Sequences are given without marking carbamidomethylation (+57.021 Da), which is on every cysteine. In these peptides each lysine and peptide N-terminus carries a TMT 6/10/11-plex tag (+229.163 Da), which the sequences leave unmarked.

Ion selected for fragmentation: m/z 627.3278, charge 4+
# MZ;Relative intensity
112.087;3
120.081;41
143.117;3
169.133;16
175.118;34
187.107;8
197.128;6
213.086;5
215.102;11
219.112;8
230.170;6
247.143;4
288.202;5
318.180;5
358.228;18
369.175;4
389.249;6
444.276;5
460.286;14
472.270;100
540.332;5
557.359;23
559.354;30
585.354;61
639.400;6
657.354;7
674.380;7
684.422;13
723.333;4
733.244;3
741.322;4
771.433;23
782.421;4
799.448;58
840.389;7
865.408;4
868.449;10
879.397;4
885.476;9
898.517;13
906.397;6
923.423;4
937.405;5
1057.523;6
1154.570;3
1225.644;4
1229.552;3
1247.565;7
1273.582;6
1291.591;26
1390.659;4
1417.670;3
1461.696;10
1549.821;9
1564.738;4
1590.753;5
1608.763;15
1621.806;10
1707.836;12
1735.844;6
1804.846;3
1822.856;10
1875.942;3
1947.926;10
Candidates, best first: {"QNLVDVFAVPVGDNPDVATLR plus a potassium ion in place of a proton (+37.956 Da), site not determined": 0.90}
Precursor neutral mass: 2505.282 Da
Marked peaks: 175.118 (y1) | 288.202 (y2) | 389.249 (y3) | 460.286 (y4) | 559.354 (y5) | 674.380 (y6) | 771.433 (y7) | 885.476 (y8) | 1291.591 (y12) | 1390.659 (y13) | 1461.696 (y14) | 1608.763 (y15) | 1707.836 (y16) | 1822.856 (y17) | 358.228 (b1) | 472.270 (b2) | 585.354 (b3) | 684.422 (b4) | 799.448 (b5) | 898.517 (b6) | 1621.806 (b13) | 1735.844 (b14) | 1947.926 (b16) | 657.354 (y6-NH3) | 868.449 (y8-NH3) | 1273.582 (y12-H2O) | 1590.753 (y15-H2O) | 1804.846 (y17-H2O) | 782.421 (b5-NH3) | 444.276 (a2) | 557.359 (a3) | 169.133 (VP-CO internal) | 187.107 (VD-CO internal) | 197.128 (VP internal) | 213.086 (PD internal) | 215.102 (VD internal) | 219.112 (FA internal) | 247.143 (VF internal) | 318.180 (VFA internal) | 112.087 (imm(R-NH3)) | 120.081 (imm(F)) | 230.170 (tag ion)

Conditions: Species: Nematostella vectensis. Sample details: material: decellularized mesoglea (extracellular matrix). Proteins were proteolysed with trypsin. Acquisition instrument: Q Exactive.